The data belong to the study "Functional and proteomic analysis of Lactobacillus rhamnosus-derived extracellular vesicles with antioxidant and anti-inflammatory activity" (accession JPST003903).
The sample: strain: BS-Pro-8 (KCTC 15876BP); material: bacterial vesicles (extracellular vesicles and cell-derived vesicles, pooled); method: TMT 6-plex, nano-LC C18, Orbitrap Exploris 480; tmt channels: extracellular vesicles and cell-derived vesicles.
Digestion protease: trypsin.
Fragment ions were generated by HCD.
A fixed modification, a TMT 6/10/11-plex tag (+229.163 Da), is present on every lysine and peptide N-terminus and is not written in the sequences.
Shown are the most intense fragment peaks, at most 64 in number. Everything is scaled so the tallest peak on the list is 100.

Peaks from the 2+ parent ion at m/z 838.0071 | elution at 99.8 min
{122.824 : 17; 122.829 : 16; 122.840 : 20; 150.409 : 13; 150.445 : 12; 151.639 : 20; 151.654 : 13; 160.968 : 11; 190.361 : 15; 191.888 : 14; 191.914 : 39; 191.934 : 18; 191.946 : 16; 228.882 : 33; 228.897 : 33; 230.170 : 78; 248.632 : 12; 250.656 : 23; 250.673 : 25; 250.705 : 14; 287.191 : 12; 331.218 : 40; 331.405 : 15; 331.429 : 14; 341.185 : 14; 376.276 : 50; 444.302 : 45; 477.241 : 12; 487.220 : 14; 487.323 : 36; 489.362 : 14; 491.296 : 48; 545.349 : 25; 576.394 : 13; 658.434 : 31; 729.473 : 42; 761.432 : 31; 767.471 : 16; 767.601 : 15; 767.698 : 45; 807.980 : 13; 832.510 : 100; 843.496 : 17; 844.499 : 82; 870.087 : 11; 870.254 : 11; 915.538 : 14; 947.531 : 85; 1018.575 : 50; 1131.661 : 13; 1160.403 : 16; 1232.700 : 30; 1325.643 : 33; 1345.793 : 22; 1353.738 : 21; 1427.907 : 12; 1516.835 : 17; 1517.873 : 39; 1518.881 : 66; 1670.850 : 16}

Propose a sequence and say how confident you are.
TITLANAGQSIK
ID confidence: fairly confident
Other contenders: none close

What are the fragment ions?
230.170: whole tag, 331.218: b1, 376.276: y1, 444.302: b2, 489.362: y2, 545.349: b3, 576.394: y3, 658.434: b4, 729.473: b5, 832.510: y6

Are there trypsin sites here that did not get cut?
Zero.